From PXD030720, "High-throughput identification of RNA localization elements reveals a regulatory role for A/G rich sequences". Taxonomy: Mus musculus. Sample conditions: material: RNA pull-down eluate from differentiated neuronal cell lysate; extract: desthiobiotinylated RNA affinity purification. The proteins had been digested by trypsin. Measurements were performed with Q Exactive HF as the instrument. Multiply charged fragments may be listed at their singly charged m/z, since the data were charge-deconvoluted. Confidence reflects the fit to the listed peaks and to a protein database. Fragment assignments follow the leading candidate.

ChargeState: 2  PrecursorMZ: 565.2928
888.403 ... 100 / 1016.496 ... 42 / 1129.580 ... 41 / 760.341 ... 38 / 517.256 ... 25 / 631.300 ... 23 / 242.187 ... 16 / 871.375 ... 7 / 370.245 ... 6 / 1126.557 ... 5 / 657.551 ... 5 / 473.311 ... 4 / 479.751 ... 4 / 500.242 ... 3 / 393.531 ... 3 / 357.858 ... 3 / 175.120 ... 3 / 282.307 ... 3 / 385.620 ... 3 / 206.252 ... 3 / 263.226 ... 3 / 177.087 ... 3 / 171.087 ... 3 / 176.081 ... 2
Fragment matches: 175.120 is y1 +R, 517.256 is y4 +PNM, 631.300 is y5 +N, 760.341 is y6 +E, 888.403 is y7 +Q, 1016.496 is y8 +K, 242.187 is b2 +LK, 370.245 is b3 +Q, 871.375 is y7-NH3, 500.242 is y8-NH3^2, 1129.580 is precursor
Putative IDs:
1) LKQENPNMR	secure, 99%
Elemental formula: C46H80N16O15S
Mass error: +0.1 ppm
Explained intensity: 88%
Protein match: Coiled-coil domain-containing protein 124 (Ccdc124, Q9D8X2)
Position in protein: 178-186
Organism: Mus musculus
Measured neutral mass: 1128.571 Da
Order taken from the database: P6-M8